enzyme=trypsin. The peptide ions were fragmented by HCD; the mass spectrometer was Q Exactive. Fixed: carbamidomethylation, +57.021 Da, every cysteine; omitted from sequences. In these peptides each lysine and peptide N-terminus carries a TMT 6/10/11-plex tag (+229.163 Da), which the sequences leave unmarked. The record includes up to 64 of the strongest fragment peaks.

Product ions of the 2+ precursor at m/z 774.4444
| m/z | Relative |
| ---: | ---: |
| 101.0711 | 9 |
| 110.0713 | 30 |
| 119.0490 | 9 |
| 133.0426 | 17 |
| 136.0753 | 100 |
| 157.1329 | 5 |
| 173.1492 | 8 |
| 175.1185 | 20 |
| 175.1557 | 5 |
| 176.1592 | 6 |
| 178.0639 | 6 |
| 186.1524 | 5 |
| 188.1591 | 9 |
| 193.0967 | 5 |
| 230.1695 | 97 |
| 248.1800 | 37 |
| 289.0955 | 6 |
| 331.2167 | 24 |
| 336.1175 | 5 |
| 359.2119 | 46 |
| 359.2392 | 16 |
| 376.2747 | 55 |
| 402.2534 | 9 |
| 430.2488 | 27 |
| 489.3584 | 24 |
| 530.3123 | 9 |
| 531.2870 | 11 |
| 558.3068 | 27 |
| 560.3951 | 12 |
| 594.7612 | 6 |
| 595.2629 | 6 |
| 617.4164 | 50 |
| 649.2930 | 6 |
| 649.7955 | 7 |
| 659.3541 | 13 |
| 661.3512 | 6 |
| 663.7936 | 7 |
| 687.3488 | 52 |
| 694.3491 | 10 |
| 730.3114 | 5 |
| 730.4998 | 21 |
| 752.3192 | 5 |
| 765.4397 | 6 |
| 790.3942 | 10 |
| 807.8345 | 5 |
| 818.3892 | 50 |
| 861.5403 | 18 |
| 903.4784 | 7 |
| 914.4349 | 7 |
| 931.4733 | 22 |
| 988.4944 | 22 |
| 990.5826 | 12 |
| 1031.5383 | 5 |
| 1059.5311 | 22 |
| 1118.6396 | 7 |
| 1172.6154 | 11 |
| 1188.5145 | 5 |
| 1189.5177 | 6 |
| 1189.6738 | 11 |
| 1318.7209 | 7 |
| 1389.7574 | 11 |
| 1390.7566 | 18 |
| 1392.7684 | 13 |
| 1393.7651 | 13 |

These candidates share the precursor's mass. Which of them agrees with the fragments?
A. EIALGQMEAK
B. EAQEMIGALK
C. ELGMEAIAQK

B; EAQEMIGALK.

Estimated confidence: 99%
Peak labels: Q immonium (101.0711); tag ion (230.1695); a1 (331.2167); b1 (359.2119); y1 (376.2747); a2 (402.2534); b2 (430.2488); y2 (489.3584); a3 (530.3123); b3 (558.3068); y3 (560.3951); y4 (617.4164); a4 (659.3541); b4 (687.3488); y5 (730.4998); parent-H2O^2 (765.4397); a5 (790.3942); b5 (818.3892); y6 (861.5403); a6 (903.4784); b6 (931.4733); b7 (988.4944); y7 (990.5826); a8 (1031.5383); b8 (1059.5311); y8 (1118.6396); b9 (1172.6154); y9 (1189.6738)